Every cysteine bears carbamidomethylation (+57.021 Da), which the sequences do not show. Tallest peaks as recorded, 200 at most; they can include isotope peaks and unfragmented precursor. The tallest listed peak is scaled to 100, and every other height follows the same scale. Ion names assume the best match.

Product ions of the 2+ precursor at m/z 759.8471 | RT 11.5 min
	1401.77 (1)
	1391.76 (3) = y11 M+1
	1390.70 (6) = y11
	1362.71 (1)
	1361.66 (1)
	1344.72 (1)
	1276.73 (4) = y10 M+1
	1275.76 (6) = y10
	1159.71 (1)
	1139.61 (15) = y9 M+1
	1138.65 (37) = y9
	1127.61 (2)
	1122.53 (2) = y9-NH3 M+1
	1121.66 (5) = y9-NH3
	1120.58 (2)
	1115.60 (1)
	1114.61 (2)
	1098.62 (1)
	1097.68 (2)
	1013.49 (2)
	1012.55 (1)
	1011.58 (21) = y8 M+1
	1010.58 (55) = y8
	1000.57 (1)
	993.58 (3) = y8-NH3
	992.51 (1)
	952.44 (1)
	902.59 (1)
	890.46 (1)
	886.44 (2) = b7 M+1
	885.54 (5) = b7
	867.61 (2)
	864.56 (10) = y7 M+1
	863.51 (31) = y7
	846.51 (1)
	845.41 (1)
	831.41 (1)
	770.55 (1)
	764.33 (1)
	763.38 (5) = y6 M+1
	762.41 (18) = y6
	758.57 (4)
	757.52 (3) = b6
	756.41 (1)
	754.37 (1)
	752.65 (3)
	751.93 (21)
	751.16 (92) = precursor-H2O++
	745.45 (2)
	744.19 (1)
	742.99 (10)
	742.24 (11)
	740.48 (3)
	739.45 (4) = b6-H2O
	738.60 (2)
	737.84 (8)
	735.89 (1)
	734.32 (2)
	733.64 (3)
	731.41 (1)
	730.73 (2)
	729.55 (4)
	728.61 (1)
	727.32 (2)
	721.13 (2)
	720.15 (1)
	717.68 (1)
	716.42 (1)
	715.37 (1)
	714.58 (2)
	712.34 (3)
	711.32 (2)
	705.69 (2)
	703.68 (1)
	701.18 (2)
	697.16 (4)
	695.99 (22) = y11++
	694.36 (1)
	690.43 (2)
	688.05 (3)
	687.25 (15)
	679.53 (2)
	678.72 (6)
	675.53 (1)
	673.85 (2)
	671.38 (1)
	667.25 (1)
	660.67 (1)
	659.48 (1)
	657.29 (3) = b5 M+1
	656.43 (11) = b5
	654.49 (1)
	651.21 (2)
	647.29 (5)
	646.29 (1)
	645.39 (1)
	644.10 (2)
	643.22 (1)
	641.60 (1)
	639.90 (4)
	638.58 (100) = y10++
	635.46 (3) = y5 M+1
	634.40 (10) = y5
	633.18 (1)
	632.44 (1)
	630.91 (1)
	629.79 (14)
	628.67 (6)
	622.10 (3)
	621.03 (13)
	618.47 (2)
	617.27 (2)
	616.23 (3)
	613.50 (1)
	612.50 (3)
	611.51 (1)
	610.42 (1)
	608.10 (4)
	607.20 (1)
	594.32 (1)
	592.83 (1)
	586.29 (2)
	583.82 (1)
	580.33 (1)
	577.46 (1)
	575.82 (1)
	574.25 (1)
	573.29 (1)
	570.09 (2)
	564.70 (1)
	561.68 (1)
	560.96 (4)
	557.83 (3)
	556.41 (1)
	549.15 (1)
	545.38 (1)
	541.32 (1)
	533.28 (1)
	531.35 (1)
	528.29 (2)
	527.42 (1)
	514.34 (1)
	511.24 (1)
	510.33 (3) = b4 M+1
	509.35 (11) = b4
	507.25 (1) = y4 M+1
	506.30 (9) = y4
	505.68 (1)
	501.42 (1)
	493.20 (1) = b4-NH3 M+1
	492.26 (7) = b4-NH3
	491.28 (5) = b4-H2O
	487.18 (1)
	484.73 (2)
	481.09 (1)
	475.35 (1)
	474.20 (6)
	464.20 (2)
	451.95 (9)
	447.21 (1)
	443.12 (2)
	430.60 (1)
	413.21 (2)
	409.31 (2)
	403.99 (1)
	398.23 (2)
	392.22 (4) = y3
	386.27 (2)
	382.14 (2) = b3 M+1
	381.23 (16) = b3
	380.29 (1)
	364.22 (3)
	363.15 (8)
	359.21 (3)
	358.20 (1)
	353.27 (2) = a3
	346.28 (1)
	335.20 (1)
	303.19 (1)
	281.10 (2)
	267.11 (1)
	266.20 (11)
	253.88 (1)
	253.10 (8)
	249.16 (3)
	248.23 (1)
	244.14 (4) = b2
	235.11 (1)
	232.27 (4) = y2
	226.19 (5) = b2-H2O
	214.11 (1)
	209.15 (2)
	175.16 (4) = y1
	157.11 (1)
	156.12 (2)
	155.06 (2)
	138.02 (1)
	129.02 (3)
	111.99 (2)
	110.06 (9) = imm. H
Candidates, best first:
* KDHQFTQQNCGR - 0.99
Modified residues: only the fixed ones; Formula: C61H95N23O21S; Monoisotopic mass: 1517.6794 Da; Intensity explained: 59%; Protein: MIR domain-containing protein (TGME49_228630, S8GFY7); Location: 261-272; Observed mass: 1517.680 Da; Order not shown by the fragments: none

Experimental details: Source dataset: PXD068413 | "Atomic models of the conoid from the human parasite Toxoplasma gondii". Species: Toxoplasma gondii. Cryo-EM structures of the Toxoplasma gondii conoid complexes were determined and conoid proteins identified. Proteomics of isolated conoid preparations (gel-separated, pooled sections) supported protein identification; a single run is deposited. Proteins were digested with trypsin. The spectra were recorded on Orbitrap Eclipse. Fragment masses are of low resolution, good to about 0.5 m/z.